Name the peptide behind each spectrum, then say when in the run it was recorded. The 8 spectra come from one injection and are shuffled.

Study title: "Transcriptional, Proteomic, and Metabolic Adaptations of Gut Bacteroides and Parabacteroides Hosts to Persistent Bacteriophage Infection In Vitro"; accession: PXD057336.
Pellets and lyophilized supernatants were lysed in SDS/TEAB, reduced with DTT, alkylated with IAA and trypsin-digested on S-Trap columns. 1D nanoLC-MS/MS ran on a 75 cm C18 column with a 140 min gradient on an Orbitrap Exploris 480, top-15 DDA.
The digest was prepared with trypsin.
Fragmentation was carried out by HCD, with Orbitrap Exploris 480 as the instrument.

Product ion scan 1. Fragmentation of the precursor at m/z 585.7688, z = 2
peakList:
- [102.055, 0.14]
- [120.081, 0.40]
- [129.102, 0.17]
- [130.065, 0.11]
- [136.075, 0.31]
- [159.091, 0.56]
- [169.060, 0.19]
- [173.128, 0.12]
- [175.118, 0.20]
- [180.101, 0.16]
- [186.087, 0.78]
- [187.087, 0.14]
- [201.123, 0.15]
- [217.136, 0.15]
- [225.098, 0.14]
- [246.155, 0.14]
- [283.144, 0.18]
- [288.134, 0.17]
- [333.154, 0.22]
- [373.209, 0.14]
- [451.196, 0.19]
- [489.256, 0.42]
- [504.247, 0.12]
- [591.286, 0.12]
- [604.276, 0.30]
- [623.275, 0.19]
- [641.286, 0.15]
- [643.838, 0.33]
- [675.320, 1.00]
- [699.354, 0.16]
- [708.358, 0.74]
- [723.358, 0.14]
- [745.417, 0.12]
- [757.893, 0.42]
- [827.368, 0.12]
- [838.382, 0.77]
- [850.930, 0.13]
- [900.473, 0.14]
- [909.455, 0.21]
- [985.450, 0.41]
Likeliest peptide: ANFYADGAWR
How sure: 0.99
Alternative assignments: none found
Explained peaks:
- y6, 675.320
- b2, 186.087
- y7, 838.382
- imm(W), 159.091
- y4, 489.256
- y8, 985.450
- imm(F), 120.081
- imm(Y), 136.075
- b3, 333.154
- y1, 175.118
- b2-NH3, 169.060
Retention time: 60.8 min

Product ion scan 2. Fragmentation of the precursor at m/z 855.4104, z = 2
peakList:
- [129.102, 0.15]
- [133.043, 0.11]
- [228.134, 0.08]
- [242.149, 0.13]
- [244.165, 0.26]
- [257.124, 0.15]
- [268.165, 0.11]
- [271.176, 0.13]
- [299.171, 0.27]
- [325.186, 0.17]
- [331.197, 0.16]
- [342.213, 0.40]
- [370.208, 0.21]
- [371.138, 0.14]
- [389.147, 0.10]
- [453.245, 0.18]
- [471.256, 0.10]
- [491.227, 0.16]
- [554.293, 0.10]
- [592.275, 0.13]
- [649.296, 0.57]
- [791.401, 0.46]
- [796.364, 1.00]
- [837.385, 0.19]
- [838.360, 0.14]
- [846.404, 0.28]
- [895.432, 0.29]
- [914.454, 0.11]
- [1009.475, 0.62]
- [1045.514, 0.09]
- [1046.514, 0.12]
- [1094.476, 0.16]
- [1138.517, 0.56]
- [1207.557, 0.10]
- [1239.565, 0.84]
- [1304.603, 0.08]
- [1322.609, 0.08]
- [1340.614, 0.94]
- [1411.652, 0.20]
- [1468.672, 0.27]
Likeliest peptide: AGLGATTENVFGTC(+57.02)SPK
How sure: 0.99
Alternative assignments: none found
Explained peaks:
- y7, 796.364
- y12, 1340.614
- y11, 1239.565
- y9, 1009.475
- y6, 649.296
- y10, 1138.517
- a5, 342.213
- y8, 895.432
- precursor-H2O++, 846.404
- b4, 299.171
- y14, 1468.672
- y2, 244.165
- b5, 370.208
- y13, 1411.652
- b6-H2O, 453.245
- y4, 491.227
- y3, 331.197
- y1-H2O, 129.102
- a4, 271.176
- b3, 242.149
- y5, 592.275
- b10, 914.454
- imm(C(cam)), 133.043
- b6, 471.256
- b7-H2O, 554.293
- y12-H2O, 1322.609
- internal GLG, 228.134
Retention time: 64.2 min

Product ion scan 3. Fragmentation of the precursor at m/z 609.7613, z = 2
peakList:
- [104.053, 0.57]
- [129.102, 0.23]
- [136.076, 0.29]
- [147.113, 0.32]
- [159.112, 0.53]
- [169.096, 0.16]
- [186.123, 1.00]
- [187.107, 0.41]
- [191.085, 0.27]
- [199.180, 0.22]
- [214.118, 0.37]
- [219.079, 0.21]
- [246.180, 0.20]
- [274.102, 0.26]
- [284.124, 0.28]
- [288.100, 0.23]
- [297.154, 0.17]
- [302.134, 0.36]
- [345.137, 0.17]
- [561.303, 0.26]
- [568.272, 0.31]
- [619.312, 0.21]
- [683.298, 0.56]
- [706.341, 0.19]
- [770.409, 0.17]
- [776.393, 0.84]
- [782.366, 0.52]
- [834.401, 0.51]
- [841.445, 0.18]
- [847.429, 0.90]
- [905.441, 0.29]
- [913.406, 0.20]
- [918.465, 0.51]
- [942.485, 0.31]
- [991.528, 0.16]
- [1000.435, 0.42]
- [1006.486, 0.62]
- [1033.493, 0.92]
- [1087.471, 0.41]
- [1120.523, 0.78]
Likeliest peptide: MSSMVDYTER
How sure: 0.99
Alternative assignments: none found
Explained peaks:
- imm(M), 104.053
- y5, 683.298
- y6, 782.366
- y8, 1000.435
- y9, 1087.471
- y4, 568.272
- imm(Y), 136.076
- a2, 191.085
- b3-H2O, 288.100
- b2, 219.079
- y7, 913.406
Likely also present: VSDAASQWEVK, 2+, precursor 610.30. Ions: y1 147.113, b2 187.107, y2 246.180, b3 302.134, y4 561.303, y6 776.393, y7 847.429, y8 918.465, y9 1033.493, y10 1120.523
Retention time: 50.9 min

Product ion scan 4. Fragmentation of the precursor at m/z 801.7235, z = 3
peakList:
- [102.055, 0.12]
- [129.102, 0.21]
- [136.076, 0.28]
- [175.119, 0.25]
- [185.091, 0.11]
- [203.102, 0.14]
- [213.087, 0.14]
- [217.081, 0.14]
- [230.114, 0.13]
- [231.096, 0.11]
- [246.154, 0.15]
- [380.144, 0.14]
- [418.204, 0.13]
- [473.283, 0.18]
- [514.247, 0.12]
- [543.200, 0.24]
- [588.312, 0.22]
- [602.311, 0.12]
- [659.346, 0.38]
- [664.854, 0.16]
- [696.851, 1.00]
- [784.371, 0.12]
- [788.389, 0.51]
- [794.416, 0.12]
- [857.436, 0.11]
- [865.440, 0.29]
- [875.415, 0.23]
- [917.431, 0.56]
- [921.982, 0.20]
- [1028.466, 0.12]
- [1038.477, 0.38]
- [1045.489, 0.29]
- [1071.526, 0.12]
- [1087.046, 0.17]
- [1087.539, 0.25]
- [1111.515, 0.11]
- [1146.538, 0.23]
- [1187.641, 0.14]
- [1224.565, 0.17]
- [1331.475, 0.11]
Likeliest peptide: ETSNELGKLDGLTQEEADNIAR
How sure: 0.99
Alternative assignments: none found
Explained peaks:
- y8, 917.431
- y7, 788.389
- y6, 659.346
- y16++, 865.440
- y9, 1045.489
- y1, 175.119
- y20++ M+1, 1087.539
- b5-H2O, 543.200
- y10, 1146.538
- y5, 588.312
- y17++, 921.982
- y4, 473.283
- y20++, 1087.046
- y2, 246.154
- b2-H2O, 213.087
- a2, 203.102
- internal TQ, 230.114
- y9-H2O++, 514.247
- a1, 102.055
- y9-NH3, 1028.466
- b2, 231.096
Retention time: 66.5 min

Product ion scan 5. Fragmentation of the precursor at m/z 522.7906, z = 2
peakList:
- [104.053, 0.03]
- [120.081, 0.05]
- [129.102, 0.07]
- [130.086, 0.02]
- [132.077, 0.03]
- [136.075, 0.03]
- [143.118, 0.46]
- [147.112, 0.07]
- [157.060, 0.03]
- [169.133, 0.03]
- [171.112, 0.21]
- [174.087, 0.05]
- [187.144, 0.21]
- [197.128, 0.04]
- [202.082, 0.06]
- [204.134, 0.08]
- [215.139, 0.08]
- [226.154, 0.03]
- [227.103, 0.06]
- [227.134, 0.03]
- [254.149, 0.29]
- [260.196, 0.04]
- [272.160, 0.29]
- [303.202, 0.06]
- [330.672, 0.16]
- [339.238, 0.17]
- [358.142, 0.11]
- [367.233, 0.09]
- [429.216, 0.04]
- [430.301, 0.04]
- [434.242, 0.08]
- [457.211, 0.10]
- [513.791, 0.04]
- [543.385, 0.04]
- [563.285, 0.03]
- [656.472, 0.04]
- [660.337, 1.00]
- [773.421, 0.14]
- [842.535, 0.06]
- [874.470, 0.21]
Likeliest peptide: GLTLPEMVGK
How sure: 0.99
Alternative assignments: none found
Explained peaks:
- y6, 660.337
- a2, 143.118
- b3, 272.160
- b3-H2O, 254.149
- b2, 171.112
- y8, 874.470
- internal LT-CO, 187.144
- y6++, 330.672
- y7, 773.421
- internal PEM, 358.142
- internal PEMV, 457.211
- b4-H2O, 367.233
- y4, 434.242
- internal LT, 215.139
- y2, 204.134
- y1-H2O, 129.102
- y1, 147.112
- internal PE, 227.103
- y3, 303.202
- internal LT-H2O, 197.128
- y5, 563.285
- imm(M), 104.053
- y1-NH3, 130.086
Likely also present: NSGEILGIIK, 2+, precursor 522.31. Ions: b2 202.082, y2 260.196, y4 430.301, y5 543.385, y6 656.472, y8 842.535
Retention time: 71.5 min

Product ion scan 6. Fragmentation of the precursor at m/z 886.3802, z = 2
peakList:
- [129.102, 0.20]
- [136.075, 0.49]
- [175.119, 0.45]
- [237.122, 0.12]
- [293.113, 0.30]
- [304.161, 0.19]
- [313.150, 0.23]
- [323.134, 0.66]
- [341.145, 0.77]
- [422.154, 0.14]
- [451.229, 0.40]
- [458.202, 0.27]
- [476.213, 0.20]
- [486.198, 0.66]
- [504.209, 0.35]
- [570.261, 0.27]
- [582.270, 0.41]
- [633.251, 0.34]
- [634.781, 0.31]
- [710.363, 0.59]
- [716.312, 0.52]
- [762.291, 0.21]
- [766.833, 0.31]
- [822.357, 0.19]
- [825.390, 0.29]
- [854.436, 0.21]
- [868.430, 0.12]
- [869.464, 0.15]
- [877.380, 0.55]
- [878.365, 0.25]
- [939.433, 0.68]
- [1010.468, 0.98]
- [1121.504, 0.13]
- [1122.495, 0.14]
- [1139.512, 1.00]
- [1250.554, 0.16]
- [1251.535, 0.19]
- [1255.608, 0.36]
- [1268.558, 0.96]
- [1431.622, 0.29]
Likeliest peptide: (-17.03)-QGATYEEANDKMFER
How sure: 0.99
Alternative assignments: none found
Explained peaks:
- y9, 1139.512
- y8, 1010.468
- y10, 1268.558
- b4, 341.145
- y7, 939.433
- b5-H2O, 486.198
- b4-H2O, 323.134
- y5, 710.363
- precursor-H2O++, 877.380
- y11++, 716.312
- imm(Y), 136.075
- y1, 175.119
- y4, 582.270
- y3, 451.229
- b5, 504.209
- b6, 633.251
- y10++, 634.781
- y12++, 766.833
- internal YE, 293.113
- y11, 1431.622
- y6, 825.390
- y9++, 570.261
- a4, 313.150
- b7, 762.291
- a5, 476.213
- y14-NH3++, 822.357
- y2, 304.161
- y10-NH3, 1251.535
- y10-H2O, 1250.554
- y9-NH3, 1122.495
- internal YEE, 422.154
- y9-H2O, 1121.504
Retention time: 60.5 min

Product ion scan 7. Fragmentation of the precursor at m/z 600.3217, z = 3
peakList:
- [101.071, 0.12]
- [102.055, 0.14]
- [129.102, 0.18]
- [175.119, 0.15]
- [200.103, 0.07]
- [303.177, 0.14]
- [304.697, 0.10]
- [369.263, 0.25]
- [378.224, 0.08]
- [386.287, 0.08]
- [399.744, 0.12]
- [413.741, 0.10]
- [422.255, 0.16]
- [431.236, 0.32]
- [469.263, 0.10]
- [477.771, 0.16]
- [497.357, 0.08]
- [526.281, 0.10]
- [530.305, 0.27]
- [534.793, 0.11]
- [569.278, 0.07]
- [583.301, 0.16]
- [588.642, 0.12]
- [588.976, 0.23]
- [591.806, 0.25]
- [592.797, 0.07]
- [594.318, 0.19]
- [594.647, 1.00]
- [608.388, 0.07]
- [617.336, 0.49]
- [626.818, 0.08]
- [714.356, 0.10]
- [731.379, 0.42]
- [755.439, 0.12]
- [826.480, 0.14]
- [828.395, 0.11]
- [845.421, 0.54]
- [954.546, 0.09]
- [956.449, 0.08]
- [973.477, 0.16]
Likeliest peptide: RVLKEEAQNNSVQQR
How sure: 0.99
Alternative assignments: none found
Explained peaks:
- precursor-NH3+++, 594.647
- y7, 845.421
- y5, 617.336
- y6, 731.379
- y3, 431.236
- y4, 530.305
- b3, 369.263
- precursor-H2O+++, 594.318
- y8, 973.477
- b10-NH3++, 583.301
- b8++, 477.771
- y1, 175.119
- b7, 826.480
- imm(E), 102.055
- y2, 303.177
- imm(Q), 101.071
- b6, 755.439
- y7-NH3, 828.395
- b9++, 534.793
- b9-NH3++, 526.281
- b7++, 413.741
- b8-NH3++, 469.263
- b5-H2O++, 304.697
- y6-NH3, 714.356
- b8, 954.546
- b4, 497.357
- b11-NH3++, 626.818
- y8-NH3, 956.449
- b6++, 378.224
- b5-H2O, 608.388
- internal AQ, 200.103
Retention time: 33.8 min

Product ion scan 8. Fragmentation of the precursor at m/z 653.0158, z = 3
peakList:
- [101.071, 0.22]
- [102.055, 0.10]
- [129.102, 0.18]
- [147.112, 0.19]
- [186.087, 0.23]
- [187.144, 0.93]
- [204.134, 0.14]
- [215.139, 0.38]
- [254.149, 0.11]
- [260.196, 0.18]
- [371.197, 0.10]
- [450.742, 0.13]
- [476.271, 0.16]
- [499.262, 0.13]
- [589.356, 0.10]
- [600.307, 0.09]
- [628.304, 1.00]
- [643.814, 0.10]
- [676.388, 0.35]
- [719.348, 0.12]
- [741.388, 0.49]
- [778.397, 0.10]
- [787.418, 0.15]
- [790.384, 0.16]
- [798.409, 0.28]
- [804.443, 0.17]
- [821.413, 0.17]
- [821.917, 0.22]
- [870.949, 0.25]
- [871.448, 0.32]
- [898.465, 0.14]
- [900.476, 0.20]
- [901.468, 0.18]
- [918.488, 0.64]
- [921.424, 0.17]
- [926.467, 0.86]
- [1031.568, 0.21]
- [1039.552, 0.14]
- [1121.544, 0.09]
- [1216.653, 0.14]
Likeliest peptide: RIDNEIGQINQSLTDLK
How sure: 0.99
Alternative assignments: none found
Explained peaks:
- b5, 628.304
- internal LT-CO, 187.144
- b8, 926.467
- y8, 918.488
- b6, 741.388
- internal LT, 215.139
- y6, 676.388
- b7, 798.409
- internal GQ, 186.087
- imm(Q), 101.071
- y9, 1031.568
- y8-H2O, 900.476
- y1, 147.112
- y8-NH3, 901.468
- y1-H2O, 129.102
- y2, 260.196
- y7, 804.443
- y4, 476.271
- y7-NH3, 787.418
- b9, 1039.552
- y11, 1216.653
- b4, 499.262
- y8-H2O++, 450.742
- y5, 589.356
- y14-NH3++, 778.397
- b6++, 371.197
- imm(E), 102.055
- a5, 600.307
Retention time: 73.4 min